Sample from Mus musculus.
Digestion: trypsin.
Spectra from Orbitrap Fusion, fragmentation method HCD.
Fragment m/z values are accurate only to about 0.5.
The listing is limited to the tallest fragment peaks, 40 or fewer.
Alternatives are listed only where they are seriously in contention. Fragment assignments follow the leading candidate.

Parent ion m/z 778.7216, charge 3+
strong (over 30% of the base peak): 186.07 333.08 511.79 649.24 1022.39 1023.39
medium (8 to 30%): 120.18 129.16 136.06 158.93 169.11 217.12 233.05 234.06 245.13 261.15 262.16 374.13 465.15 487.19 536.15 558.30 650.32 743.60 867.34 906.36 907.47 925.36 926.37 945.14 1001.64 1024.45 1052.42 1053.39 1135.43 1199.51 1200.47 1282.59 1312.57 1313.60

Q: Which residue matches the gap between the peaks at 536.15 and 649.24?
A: The gap equals 113.09 and corresponds to leucine or isoleucine (L/I), which has a residue mass of 113.08.

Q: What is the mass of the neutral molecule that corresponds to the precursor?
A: Neutral mass = 3 × (m/z − 1.00728) = 2333.143 Da.

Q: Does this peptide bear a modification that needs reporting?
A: No.

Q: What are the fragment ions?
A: 136.06 immonium Y, 186.07 b2, 217.12 y2-NH3, 233.05 y4(2+), 234.06 y2, 333.08 b3, 465.15 y4, 511.79 y9(2+), 536.15 y5, 649.24 y6, 650.32 y6 M+1, 925.36 y8, 926.37 y8 M+1, 945.14 y16(2+), 1001.64 y17(2+), 1022.39 y9, 1023.39 y9 M+1, 1052.42 b9, 1053.39 b9 M+1, 1135.43 y10, 1199.51 b10, 1200.47 b10 M+1, 1282.59 y11, 1312.57 b11, 1313.60 b11 M+1

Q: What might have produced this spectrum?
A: ANFIEADKYFLPFELACQSK
Reliability: 99%
Could also be: none

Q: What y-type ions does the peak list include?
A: y2, y4, y5, y6, y8, y9, y10, y11, y16 and y17.

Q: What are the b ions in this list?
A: b2, b3, b9, b10 and b11.

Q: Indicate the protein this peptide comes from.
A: Brefeldin A-inhibited guanine nucleotide-exchange protein 2 (Arfgef2, A2A5R2), residues 60 to 79.